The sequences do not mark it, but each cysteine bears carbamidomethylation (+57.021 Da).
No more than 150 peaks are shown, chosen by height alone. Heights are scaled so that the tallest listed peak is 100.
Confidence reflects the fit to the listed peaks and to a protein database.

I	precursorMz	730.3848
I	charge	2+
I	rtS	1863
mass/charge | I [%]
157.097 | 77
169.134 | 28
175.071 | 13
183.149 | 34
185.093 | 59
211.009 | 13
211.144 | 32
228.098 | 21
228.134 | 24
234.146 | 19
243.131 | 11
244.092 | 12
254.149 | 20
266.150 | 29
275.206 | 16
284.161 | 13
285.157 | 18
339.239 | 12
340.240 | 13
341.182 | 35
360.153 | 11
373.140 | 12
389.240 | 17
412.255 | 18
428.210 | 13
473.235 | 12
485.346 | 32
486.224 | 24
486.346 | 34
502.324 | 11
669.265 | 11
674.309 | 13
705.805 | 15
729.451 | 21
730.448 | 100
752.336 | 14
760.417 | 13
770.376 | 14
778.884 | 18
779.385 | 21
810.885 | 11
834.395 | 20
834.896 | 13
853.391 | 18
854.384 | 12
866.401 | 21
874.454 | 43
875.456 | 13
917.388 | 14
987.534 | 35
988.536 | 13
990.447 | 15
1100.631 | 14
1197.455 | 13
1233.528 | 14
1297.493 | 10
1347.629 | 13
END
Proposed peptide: SSANLINEEIIEK (confidence 0.99)
Modified residues: none | Calculated monoisotopic mass: 1458.7566 Da | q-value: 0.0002 | Measured neutral mass: 1458.755 Da | Order taken from the database: A3-N4, I11-K13
Annotated peaks: 175.071 [b2] | 228.098 [b3-H2O] | 360.153 [b4] | 389.240 [y3] | 473.235 [b5] | 502.324 [y4] | 760.417 [y6] | 874.454 [y7] | 875.456 [y7 iso1] | 987.534 [y8] | 988.536 [y8 iso1] | 1100.631 [y9]

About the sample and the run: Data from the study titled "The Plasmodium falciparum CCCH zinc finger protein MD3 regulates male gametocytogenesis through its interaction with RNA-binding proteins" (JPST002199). Recorded for this sample: organism: Plasmodium falciparum. Digestion protease: trypsin. Frag. method: HCD.